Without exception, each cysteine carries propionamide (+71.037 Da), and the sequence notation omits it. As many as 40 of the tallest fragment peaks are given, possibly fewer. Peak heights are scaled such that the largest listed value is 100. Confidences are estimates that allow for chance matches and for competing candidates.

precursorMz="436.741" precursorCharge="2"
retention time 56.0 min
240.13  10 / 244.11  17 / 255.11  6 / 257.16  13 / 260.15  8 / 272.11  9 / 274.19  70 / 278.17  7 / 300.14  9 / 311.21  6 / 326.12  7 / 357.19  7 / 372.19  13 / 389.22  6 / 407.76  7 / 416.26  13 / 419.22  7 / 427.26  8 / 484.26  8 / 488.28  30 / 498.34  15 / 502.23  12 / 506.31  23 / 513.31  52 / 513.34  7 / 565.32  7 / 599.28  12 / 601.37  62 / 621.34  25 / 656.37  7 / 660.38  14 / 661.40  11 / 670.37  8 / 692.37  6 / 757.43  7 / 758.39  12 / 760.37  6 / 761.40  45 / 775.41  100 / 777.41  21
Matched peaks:
274.19: y2
389.22: y3
488.28: y4
601.37: y5
775.41: y6
272.11: b2
484.26: b4
599.28: b5
257.16: y2-17
372.19: y3-17
758.39: y6-17
244.11: a2
357.19: a3
427.26: int. IVDV
502.23: int. CIVD
Leading candidate: PCIVDVR (99%)
Elemental formula: C37H65N11O11S
Monoisotopic mass: 871.4586 Da
Explained intensity: 53%
Bonds covered: 5 of 6
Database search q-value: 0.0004
Taxon: Homo sapiens
Termini: one end was not made by the enzyme

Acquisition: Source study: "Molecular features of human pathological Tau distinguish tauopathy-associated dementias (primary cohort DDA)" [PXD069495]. Organism(s): Homo sapiens. Sample details: material: cerebral cortex; clinical group: chronic traumatic encephalopathy; extract: sarkosyl-insoluble fraction. The proteins had been digested by trypsin. Instrument used: timsTOF Pro.